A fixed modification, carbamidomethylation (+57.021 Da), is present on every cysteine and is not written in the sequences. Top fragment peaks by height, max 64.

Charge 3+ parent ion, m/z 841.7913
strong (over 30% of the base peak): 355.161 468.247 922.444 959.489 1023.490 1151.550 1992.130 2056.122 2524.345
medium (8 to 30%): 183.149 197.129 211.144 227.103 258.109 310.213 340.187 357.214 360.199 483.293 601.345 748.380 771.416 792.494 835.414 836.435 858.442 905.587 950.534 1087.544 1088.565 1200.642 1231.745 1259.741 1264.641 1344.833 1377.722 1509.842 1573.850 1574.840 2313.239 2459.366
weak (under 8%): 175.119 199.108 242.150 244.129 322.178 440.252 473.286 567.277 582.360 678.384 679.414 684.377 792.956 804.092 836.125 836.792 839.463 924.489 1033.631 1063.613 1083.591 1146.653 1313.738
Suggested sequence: LPEQPLSGKPVLIQTSSM(+15.99)GAIGGAR
Reliability: very high, 99%
Molecular formula: C109H187N31O35S
Error: -0.2 ppm
Intensity explained: 81%
Cleavages seen: 16 of 24
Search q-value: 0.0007
Stretches of unproven order: L1-P2, P5-L6, S7-K9, P10-V11, G19-A20, G22-A24
Interpreted peaks: 175.119 -> y1, 183.149 -> a2, 197.129 -> PV internal, 199.108 -> PE-CO internal, 211.144 -> b2, 227.103 -> PE internal, 242.150 -> IQ internal, 258.109 -> EQ internal, 310.213 -> PVL internal, 322.178 -> b3-H2O, 340.187 -> b3, 355.161 -> PEQ internal, 360.199 -> y4, 440.252 -> a4, 468.247 -> b4, 473.286 -> y5, 483.293 -> PLSGK internal, 567.277 -> y12-H2O^2+, 601.345 -> y7, 678.384 -> b6, 684.377 -> y8-CH4SO, 748.380 -> y8, 771.416 -> y9-CH4SO, 792.956 -> b15-NH3^2+, 835.414 -> y9, 836.125 -> precursor-NH3^3+, 858.442 -> y10-CH4SO, 922.444 -> y10, 950.534 -> b9, 959.489 -> y11-CH4SO, 1023.490 -> y11, 1083.591 -> y22-H2O^2+, 1146.653 -> b11, 1151.550 -> y12, 1200.642 -> y13-CH4SO, 1231.745 -> a12, 1259.741 -> b12, 1264.641 -> y13, 1377.722 -> y14, 1509.842 -> y16-CH4SO, 1573.850 -> y16, 1574.840 -> y16 M+1, 1992.130 -> y21-CH4SO, 2056.122 -> y21, 2313.239 -> y23

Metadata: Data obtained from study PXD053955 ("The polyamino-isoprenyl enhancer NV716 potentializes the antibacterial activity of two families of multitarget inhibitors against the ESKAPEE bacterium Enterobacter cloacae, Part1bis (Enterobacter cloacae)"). Sample from Enterobacter cloacae. Sample details: strain: ATCC 23355; material: cell lysate; extract: streptavidin enrichment of click-labelled proteins. Peptides were produced with trypsin as the protease. Acquisition was done on Q Exactive Plus. Charge deconvolution was applied to those fragments whose charge was readable.